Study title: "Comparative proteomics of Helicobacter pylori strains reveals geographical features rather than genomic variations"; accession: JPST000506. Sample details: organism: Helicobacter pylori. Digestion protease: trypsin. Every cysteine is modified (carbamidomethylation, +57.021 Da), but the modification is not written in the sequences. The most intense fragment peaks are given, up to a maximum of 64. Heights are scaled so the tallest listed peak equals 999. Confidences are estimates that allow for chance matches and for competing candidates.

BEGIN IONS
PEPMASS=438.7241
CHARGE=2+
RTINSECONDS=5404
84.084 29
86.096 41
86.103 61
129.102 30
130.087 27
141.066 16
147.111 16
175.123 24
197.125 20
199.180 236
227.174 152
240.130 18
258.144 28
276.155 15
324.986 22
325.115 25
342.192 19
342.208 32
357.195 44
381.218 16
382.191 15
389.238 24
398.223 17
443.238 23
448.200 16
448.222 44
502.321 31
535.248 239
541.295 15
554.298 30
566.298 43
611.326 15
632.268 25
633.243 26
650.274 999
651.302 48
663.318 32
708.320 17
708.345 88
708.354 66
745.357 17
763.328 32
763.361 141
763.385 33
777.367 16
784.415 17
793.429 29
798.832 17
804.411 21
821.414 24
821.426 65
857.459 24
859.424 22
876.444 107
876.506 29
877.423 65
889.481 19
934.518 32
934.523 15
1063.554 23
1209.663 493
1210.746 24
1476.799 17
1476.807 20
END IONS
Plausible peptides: {"LLDSGSER": "99%"}
Modifications: none; Formula: C35H61N11O15; Calculated monoisotopic mass: 875.4349 Da; Explained intensity: 53%; Bonds covered: 5 of 7; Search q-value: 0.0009; Neutral mass: 875.434 Da; Order taken from the database: G5-E7
Fragment assignments:
175.123,y1
448.222,y4
535.248,y5
650.274,y6
763.361,y7
382.191,y7²⁺
227.174,b2
342.208,b3
632.268,y6-H2O
633.243,y6-NH3
745.357,y7-H2O
199.180,a2
876.444,prec
86.096,Imm-L/I